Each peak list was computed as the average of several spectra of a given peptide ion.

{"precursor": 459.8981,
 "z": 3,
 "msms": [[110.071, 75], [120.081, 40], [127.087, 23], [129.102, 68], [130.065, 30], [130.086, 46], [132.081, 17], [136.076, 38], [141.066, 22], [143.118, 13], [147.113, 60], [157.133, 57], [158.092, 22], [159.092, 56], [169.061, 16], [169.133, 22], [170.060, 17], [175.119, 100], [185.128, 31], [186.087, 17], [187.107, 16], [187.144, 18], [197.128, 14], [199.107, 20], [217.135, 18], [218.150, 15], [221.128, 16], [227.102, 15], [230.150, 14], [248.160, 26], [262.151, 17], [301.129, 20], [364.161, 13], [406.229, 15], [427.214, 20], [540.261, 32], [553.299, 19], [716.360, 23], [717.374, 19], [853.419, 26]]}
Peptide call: IANPEHYFSATK
P(correct): 99%
Formula: C63H92N16O19
Theoretical neutral mass: 1376.6725 Da
Matched intensity: 63%
Bonds covered: 8 of 11
Marked peaks: 147.113 is y1, 248.160 is y2, 406.229 is y4, 553.299 is y5, 716.360 is y6, 853.419 is y7, 427.214 is y7^2+, 540.261 is y9^2+, 185.128 is b2, 129.102 is y1-H2O, 130.086 is y1-NH3, 230.150 is y2-H2O, 157.133 is a2, 158.092 is internal AN-CO, 186.087 is internal AN, 199.107 is internal PE-CO, 227.102 is internal PE, 301.129 is internal HY, 364.161 is internal PEH, 110.071 is imm(H), 120.081 is imm(F), 136.076 is imm(Y), 717.374 is y6 isotope

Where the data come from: Organism(s): Escherichia coli. The spectra were recorded with HCD fragmentation.